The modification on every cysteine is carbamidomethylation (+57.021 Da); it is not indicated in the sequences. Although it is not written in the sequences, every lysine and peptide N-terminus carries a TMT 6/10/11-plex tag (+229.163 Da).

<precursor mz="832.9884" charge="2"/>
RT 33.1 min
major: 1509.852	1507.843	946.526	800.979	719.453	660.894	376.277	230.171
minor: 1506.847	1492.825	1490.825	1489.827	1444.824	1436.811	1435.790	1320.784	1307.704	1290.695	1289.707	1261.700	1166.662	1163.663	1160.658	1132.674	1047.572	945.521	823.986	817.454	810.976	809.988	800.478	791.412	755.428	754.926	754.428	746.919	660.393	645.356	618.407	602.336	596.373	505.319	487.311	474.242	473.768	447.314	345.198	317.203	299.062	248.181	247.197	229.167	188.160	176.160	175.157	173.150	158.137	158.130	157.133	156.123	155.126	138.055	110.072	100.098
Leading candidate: DEKDTIEK - 99%
Theoretical neutral mass: 1663.9601 Da; Error: +1.3 ppm; Share of listed intensity explained: 50%; Bonds covered: 6 of 7; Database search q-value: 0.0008; Protein match: small monomeric GTPase (RAC2, I3KJS3); Location: 134-141; Precursor neutral mass: 1663.962 Da
Ion assignments: tag ion at 230.171; a1 at 317.203; b1 at 345.198; y1 at 376.277; b4++ at 473.768; b2 at 474.242; y2-H2O at 487.311; y2 at 505.319; y6++ at 596.373; internal EKD at 602.336; y3 at 618.407; b7++ at 645.356; y7++ at 660.894; y4 at 719.453; y5-NH3 at 817.454; prec-H2O++ at 823.986; b4 at 946.526; b5 at 1047.572; b6 at 1160.658; a7 at 1261.700; b7 at 1289.707; y7 at 1320.784

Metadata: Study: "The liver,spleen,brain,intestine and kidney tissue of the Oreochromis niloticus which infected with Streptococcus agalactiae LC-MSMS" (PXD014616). Organism(s): Oreochromis niloticus niloticus. Conditions of this sample: fraction: 5. The digesting enzyme was trypsin. Instrument = Q Exactive; fragmentation = HCD.